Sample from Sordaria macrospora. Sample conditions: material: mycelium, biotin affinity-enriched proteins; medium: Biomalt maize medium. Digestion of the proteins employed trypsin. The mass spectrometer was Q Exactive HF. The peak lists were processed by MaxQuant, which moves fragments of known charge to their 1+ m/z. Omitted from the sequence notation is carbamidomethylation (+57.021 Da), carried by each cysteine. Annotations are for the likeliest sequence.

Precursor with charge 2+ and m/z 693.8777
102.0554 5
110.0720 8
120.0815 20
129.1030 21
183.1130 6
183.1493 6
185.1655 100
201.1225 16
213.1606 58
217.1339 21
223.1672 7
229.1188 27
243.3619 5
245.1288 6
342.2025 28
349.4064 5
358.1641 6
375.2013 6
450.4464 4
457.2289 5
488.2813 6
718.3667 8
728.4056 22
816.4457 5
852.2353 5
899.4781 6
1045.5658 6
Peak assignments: y3 = 375.2013; y4 = 488.2813; y6 = 718.3667; y9 = 1045.5658; b2 = 213.1606; b3 = 342.2025; b8 = 899.4781; y1-18 = 129.1030; a2 = 185.1655; internal-VT-18 = 183.1130; internal-VT = 201.1225; internal-VE = 229.1188; internal-EVE = 358.1641; internal-VEVE = 457.2289; E immonium = 102.0554
Best candidate: IVEVEVTQ[+0.9840]LNNK (0.75)
Neutral mass: 1385.741 Da